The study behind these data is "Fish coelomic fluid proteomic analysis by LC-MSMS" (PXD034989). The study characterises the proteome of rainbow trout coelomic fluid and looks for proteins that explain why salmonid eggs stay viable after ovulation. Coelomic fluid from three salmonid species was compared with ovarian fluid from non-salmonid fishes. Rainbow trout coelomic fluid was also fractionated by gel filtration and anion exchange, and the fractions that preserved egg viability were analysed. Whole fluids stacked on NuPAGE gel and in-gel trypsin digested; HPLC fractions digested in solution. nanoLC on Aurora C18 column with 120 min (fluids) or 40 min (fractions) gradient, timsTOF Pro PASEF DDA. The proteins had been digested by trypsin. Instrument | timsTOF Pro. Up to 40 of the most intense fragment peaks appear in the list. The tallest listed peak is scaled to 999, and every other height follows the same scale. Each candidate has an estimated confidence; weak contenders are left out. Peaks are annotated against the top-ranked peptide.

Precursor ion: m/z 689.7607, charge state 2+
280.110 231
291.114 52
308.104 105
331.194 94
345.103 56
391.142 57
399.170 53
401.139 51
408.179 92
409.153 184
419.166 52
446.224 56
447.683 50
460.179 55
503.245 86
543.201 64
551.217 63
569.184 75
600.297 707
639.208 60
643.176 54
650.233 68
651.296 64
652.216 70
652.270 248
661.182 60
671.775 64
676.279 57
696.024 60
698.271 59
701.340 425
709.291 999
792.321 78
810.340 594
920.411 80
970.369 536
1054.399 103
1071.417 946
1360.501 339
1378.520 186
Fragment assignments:
551.217  y4
652.270  y5 +T
709.291  y6 +G
810.340  y7 +T
970.369  y8 +C(+57.02)
1071.417  y9 +T
308.104  b2 +C(+57.02)F
409.153  b3 +T
569.184  b4 +C(+57.02)
419.166  y3-NH3
792.321  y7-H2O
1054.399  y9-NH3
391.142  b3-H2O
652.216  b5-H2O
280.110  a2
1378.520  p
Peptide call: C(+57.02)FTC(+57.02)TGTDC(+57.02)TR (prob. 0.99)
Chemical formula: C52H83N17O21S3
Calculated monoisotopic mass: 1377.5112 Da
Precursor mass error: -3.1 ppm
Bonds covered: 6 of 10
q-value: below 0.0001
Measured neutral mass: 1377.507 Da
Residues whose order the peaks leave open: C1-F2, D8-R11